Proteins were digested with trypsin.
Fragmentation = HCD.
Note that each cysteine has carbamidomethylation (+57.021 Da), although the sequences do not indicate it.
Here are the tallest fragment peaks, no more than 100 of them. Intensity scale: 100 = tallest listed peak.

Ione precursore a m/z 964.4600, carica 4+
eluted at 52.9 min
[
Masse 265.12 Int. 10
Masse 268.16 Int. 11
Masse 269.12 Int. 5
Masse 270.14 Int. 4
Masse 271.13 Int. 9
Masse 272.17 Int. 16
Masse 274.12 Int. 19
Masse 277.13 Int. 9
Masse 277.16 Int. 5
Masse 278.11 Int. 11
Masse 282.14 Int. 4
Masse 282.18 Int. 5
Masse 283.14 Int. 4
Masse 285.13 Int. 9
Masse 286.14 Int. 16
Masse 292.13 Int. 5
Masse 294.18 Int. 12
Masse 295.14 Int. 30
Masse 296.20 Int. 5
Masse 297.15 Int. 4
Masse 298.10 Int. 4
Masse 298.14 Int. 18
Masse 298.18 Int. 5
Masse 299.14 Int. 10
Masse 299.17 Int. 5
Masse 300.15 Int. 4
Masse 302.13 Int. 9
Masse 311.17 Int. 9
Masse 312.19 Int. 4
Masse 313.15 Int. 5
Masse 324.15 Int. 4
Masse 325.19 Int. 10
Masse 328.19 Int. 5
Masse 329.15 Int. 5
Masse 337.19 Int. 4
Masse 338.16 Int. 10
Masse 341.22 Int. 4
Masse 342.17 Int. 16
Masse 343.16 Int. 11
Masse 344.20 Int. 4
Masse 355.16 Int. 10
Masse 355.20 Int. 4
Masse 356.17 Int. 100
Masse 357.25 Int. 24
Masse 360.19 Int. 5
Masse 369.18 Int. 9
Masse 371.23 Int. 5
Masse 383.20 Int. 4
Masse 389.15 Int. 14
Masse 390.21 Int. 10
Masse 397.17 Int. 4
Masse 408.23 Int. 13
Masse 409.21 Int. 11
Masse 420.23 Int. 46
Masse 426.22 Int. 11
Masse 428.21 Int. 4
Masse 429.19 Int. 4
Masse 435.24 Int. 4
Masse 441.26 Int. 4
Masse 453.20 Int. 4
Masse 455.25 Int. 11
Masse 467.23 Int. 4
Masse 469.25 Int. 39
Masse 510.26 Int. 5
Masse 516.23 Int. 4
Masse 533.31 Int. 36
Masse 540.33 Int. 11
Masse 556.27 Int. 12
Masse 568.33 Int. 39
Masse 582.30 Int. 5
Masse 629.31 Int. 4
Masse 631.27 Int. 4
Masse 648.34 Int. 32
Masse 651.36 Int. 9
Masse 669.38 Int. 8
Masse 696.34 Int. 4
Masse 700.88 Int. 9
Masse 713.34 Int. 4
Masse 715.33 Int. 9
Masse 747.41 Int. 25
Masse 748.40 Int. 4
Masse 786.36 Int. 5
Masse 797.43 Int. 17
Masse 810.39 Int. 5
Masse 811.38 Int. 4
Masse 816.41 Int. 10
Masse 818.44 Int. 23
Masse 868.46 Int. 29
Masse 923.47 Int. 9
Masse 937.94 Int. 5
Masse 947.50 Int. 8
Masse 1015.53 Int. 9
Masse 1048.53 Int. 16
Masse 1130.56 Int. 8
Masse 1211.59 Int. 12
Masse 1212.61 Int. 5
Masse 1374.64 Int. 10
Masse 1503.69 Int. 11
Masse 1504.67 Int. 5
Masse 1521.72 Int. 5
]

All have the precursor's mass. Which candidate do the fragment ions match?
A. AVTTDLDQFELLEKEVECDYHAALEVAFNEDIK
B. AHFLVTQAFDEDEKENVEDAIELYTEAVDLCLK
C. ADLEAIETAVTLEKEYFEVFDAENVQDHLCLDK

Candidate B, AHFLVTQAFDEDEKENVEDAIELYTEAVDLCLK.

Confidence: secure
Explained peaks: internal-YT (265.12); internal-LC (274.12); internal-LY (277.16); internal-HF (285.13); internal-AVD (286.14); internal-DAI (300.15); internal-VDL (328.19); b3-H2O (338.16); internal-ENV (343.16); b3 (356.17); internal-DLC (389.15); b7-H2O²⁺ (390.21); y3 (420.23); b8-NH3²⁺ (426.22); a4 (441.26); b4 (469.25); y4 (533.31); a5 (540.33); b5 (568.33); y5 (648.34); b6-H2O (651.36); b6 (669.38); y6 (747.41); b7 (797.43); y7 (818.44); b8 (868.46); b16²⁺ (937.94); y8 (947.50); b9 (1015.53); y9 (1048.53); b10 (1130.56); y10 (1211.59); b12 (1374.64); b13 (1503.69)